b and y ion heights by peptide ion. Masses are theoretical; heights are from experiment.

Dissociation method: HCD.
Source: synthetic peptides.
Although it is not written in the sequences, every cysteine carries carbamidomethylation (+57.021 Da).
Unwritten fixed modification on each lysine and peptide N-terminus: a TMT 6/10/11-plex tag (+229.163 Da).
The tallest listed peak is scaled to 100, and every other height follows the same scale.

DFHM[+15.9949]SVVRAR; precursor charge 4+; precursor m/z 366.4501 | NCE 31
175.119	20	y1
246.156	8	y2
251.166	3	y4^2
300.701	20	y5^2
315.166	17	b3^2
324.512	7	y8^3
344.217	48	y6^2
345.197	100	b1
373.534	3	y9^3
388.684	2	b4^2
417.734	13	y7^2
432.200	3	b5^2
486.264	3	y8^2
492.266	70	b2
501.326	3	y4
629.324	5	b3
687.426	2	y6

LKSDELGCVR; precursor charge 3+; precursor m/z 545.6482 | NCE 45
175.119	82	y1
274.187	14	y2
343.254	23	b1
350.760	8	b2^2
394.276	4	b3^2
434.218	7	y3
451.789	100	b4^2
491.239	23	y4
516.310	74	b5^2
572.853	18	b6^2
601.363	26	b7^2
604.324	40	y5
646.845	10	y9^2
681.379	4	b8^2
700.512	1	b2
733.366	66	y6
848.393	9	y7
902.571	5	b4
935.425	22	y8
1031.614	4	b5
1201.719	2	b7
1292.683	2	y9

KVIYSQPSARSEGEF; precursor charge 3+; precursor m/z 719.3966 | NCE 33
166.086	18	y1
294.218	22	b1^2
343.752	65	b2^2
352.150	1	y3
400.294	100	b3^2
481.826	56	b4^2
490.228	12	y9^2
525.342	46	b5^2
587.428	9	b1
589.371	85	b6^2
637.897	2	b7^2
681.413	9	b8^2
686.497	7	b2
716.932	6	b9^2
724.326	2	y6
795.363	3	y7
799.581	8	b3
882.395	9	y8
903.020	1	b12^2
931.530	1	b13^2
962.644	3	b4
979.448	73	y9
996.052	5	b14^2
1049.676	5	b5
1107.506	6	y10
1177.734	6	b6
1194.539	18	y11
1357.602	18	y12
1470.686	6	y13
1569.754	3	y14

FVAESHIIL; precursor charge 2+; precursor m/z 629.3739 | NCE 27
245.186	2	y2
450.742	100	b6^2
507.285	86	b7^2
563.827	41	b8^2
582.361	1	y5
676.387	4	b4
763.419	8	b5
900.478	5	b6
1013.562	1	b7

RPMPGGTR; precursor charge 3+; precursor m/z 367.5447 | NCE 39
175.119	35	y1
193.639	12	b1^2
242.166	4	b2^2
244.135	16	y5^2
276.167	3	y2
307.686	8	b3^2
309.655	1	y6^2
333.188	9	y3
356.212	2	b4^2
358.181	2	y7^2
384.723	10	b5^2
386.271	5	b1
390.210	55	y4
413.234	11	b6^2
483.324	2	b2
487.262	100	y5
614.365	2	b3
618.303	5	y6
715.356	25	y7
825.460	1	b6

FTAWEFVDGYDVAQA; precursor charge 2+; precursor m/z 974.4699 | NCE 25
218.114	56	y2
289.151	51	y3
377.239	5	b1
388.219	8	y4
478.286	5	b2
503.246	7	y5
549.323	25	b3
735.403	31	b4
838.358	4	y8
864.445	90	b5
1011.514	82	b6
1110.582	100	b7
1225.609	47	b8
1282.631	35	b9
1445.694	22	b10
1560.721	42	b11
1659.789	24	b12
1730.826	21	b13

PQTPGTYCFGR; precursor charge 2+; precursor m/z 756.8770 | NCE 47
175.119	81	y1
232.140	21	y2
327.223	4	b1
379.209	23	y3
455.282	100	b2
539.240	14	y4
556.329	72	b3
702.303	12	y5
710.403	20	b5
803.350	5	y6
811.451	23	b6
860.372	4	y7
957.425	25	y8
974.514	5	b7

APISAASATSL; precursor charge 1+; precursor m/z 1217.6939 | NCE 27
301.207	67	b1
398.260	5	b2
511.344	48	b3
549.288	4	y6
598.376	27	b4
669.413	61	b5
707.357	4	y8
740.450	78	b6
827.482	63	b7
898.520	94	b8
917.494	78	y10
999.567	100	b9
1086.599	58	b10

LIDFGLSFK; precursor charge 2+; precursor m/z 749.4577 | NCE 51
343.254	100	b1
376.276	27	y1
456.338	21	b2
523.344	10	y2
571.365	78	b3
610.376	11	y3
718.434	9	b4
723.460	2	y4
775.455	14	b5
780.482	3	y5
888.539	1	b6
927.550	1	y6

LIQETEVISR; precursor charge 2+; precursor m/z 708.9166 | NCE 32
175.119	61	y1
262.151	13	y2
343.254	100	b1
375.235	10	y3
456.338	54	b2
474.303	46	y4
584.397	30	b3
603.346	7	y5
704.394	40	y6
713.440	39	b4
814.487	18	b5
833.436	24	y7
943.530	96	b6
961.495	62	y8
1042.598	67	b7
1074.579	96	y9
1155.682	24	b8
1242.714	22	b9

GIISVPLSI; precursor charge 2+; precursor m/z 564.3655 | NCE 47
132.102	14	y1
219.134	19	y2
287.192	24	b1
400.276	55	b2
429.271	1	y4
513.360	52	b3
600.392	100	b4
699.460	20	b5

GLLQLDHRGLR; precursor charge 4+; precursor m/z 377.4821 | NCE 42
175.119	26	y1
213.466	2	y5^3
251.166	3	y4^2
287.192	100	b1
319.696	72	y5^2
345.224	22	y3
377.209	3	y6^2
400.276	83	b2
433.751	3	y7^2
497.781	1	y8^2
513.360	11	b3
641.418	1	b4

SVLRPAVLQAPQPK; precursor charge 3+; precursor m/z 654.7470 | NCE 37
237.168	3	y2^2
317.202	11	b1
343.232	6	b4^2
349.724	8	y4^2
376.276	11	y1
385.242	1	y5^2
416.271	5	b2
427.276	3	b6^2
473.328	100	y2
476.811	6	b7^2
529.355	4	b3
533.353	10	b8^2
597.382	47	b9^2
601.387	4	y3
632.901	27	b10^2
681.427	5	b11^2
685.456	3	b4
698.440	31	y4
745.456	12	b12^2
769.477	7	y5
773.985	1	y12^2
823.519	2	y13^2
897.536	2	y6
952.614	2	b7
1010.620	2	y7
1065.698	3	b8
1193.757	4	b9
1264.794	6	b10
1277.778	2	y10
1489.905	4	b12